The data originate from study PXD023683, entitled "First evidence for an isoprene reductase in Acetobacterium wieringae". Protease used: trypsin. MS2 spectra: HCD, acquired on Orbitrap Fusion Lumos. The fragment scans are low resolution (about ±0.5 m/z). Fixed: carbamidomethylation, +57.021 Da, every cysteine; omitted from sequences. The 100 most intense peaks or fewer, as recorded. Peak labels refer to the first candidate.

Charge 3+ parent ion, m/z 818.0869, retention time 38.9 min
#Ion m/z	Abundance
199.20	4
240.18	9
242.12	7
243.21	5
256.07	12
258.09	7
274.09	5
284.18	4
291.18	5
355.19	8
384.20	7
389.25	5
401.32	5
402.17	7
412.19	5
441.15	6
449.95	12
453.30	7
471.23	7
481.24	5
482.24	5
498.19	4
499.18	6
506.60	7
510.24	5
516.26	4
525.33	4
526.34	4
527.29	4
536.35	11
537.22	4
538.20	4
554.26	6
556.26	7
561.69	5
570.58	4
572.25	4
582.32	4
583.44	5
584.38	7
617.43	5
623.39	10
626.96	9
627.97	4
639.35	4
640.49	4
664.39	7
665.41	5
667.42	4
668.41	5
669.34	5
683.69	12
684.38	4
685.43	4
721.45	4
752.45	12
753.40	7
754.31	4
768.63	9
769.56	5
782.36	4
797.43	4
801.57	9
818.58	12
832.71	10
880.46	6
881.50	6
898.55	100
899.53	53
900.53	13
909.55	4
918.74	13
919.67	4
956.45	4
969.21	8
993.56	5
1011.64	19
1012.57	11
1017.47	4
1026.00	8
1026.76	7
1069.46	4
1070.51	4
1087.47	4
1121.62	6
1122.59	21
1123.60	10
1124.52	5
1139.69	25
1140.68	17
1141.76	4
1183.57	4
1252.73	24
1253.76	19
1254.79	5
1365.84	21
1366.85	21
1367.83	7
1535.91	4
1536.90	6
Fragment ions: 389.25 [y3 +LEK]; 536.35 [y4 +F]; 664.39 [y5 +Q]; 801.57 [y6 +H]; 401.32 [y6++]; 898.55 [y7 +P]; 449.95 [y7++]; 1011.64 [y8 +I]; 1139.69 [y9 +Q]; 1252.73 [y10 +I]; 626.96 [y10++]; 1365.84 [y11 +L]; 683.69 [y11++]; 1535.91 [y13 +GI]; 768.63 [y13++]; 832.71 [y15++ +GA]; 918.74 [y17++ +GD]; 969.21 [y18++ +T]; 274.09 [b3 +GSE]; 402.17 [b4 +Q]; 516.26 [b5 +N]; 617.43 [b6 +T]; 1087.47 [b12]; 1121.62 [y9-H2O]; 1122.59 [y9-NH3]; 256.07 [b3-H2O]; 384.20 [b4-H2O]; 956.45 [b11-H2O]; 537.22 [y4 M+1]; 899.53 [y7 M+1]; 1012.57 [y8 M+1]; 1123.60 [y9-NH3 M+1]; 1140.68 [y9 M+1]; 1253.76 [y10 M+1]; 1366.85 [y11 M+1]
Proposed peptides:
1. GSEQNTGDGAGILIQIPHQFLEK | 99%
PTMs: none
Molecular formula: C107H170N30O36
Calculated monoisotopic mass: 2451.2394 Da
Precursor mass error: -0.2 ppm
Intensity explained: 59%
Cleavages seen: 15 of 22
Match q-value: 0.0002
Neutral mass: 2451.239 Da